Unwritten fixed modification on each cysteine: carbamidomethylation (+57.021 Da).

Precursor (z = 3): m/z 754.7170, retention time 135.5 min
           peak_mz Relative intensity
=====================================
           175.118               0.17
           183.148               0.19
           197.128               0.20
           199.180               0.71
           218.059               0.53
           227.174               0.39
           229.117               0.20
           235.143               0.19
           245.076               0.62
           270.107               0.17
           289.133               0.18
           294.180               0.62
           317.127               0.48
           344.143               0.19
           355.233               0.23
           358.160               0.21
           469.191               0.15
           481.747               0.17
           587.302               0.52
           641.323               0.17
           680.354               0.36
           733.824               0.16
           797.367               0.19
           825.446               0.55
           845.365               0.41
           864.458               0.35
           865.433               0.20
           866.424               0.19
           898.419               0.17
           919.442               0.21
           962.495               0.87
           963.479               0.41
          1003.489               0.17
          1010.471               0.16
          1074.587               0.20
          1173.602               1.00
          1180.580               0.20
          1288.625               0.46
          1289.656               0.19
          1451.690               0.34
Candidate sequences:
* LLQLDEVYDPNHALFAEFK, 0.99
Modifications: none; Theoretical neutral mass: 2261.1368 Da; Error: -3.4 ppm; From protein: ARAP1 (MEDL_31738, A0A8S3SJB3); Location: 737-755; Species: Mytilus edulis; Order not fixed by the main ion series: L4-V7, P10-N11, A13-L14, F15-E17, F18-K19
Ions assigned: y2 = 294.18, y5 = 641.32, y7 = 825.45, y8 = 962.50, y10 = 1173.60, y10++ = 587.30, y11 = 1288.63, y12 = 1451.69, b2 = 227.17, b3 = 355.23, a2 = 199.18, int. LD = 229.12, int. DE = 245.08, int. DEV = 344.14, int. LDE = 358.16

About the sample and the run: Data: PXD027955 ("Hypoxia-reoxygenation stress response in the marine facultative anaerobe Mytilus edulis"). The sample material stems from Mytilus edulis. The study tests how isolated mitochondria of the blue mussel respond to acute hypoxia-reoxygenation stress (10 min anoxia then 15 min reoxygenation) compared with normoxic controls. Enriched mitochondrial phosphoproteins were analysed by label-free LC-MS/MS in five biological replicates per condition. Conditions of this sample: material: digestive gland mitochondria; extract: phosphoprotein enrichment; treatment: hypoxia-reoxygenation (10 min anoxia, 15 min reoxygenation). Protein digestion was performed with trypsin. Spectra from Q Exactive.